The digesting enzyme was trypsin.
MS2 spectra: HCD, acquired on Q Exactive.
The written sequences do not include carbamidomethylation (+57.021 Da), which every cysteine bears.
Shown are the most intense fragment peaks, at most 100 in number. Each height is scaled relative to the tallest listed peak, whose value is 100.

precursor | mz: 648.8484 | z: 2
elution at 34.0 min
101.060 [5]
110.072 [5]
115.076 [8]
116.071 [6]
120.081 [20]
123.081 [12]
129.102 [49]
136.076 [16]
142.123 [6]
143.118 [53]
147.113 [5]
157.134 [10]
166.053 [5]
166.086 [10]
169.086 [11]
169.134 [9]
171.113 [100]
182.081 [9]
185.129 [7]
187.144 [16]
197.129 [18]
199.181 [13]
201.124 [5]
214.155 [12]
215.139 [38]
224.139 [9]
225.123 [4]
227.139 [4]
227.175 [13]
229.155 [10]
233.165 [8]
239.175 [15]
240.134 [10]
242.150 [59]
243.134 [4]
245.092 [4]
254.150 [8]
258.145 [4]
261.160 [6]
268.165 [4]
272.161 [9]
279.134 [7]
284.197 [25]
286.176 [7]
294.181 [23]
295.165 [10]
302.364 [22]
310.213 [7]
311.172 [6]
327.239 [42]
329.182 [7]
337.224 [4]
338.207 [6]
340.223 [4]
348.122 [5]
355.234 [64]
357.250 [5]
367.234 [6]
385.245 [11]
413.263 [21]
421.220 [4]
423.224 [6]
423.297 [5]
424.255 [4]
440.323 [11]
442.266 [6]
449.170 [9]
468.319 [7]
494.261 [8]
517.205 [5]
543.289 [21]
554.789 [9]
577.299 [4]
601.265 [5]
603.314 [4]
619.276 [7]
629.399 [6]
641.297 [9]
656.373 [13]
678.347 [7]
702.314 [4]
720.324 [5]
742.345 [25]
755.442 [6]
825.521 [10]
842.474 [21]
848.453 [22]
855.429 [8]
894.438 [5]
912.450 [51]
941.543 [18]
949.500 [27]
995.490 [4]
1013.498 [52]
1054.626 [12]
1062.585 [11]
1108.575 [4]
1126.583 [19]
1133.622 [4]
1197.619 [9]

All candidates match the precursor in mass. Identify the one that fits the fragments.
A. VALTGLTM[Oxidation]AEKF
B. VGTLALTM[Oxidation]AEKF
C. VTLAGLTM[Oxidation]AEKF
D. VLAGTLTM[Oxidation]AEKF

A: VALTGLTM[Oxidation]AEKF. Matched b and y ions per candidate: 15 for A, 10 for B, 12 for C and 11 for D.

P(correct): 99%
What each peak is:
imm. F: 120.081
a2+: 143.118
y1+: 166.086
b2+: 171.113
LTG-H2O internal: 254.150
ALT-H2O internal: 268.165
LTG internal: 272.161
b3+: 284.197
ALT internal: 286.176
y2+: 294.181
AEK-H2O internal: 311.172
AEK internal: 329.182
M[Oxidation]AE internal: 348.122
a4+: 357.250
b4-H2O+: 367.234
b4+: 385.245
y3+: 423.224
b5-H2O+: 424.255
b5+: 442.266
TM[Oxidation]AE internal: 449.170
y4+: 494.261
y10-H2O++: 554.789
y5-CH4SO+: 577.299
y5+: 641.297
y6-CH4SO+: 678.347
y6+: 742.345
y8-CH4SO+: 848.453
y7+: 855.429
y8-H2O+: 894.438
y8+: 912.450
y9-CH4SO+: 949.500
y9-H2O+: 995.490
y9+: 1013.498
y10-CH4SO+: 1062.585
y10-H2O+: 1108.575
y10+: 1126.583
y11-CH4SO+: 1133.622
y11+: 1197.619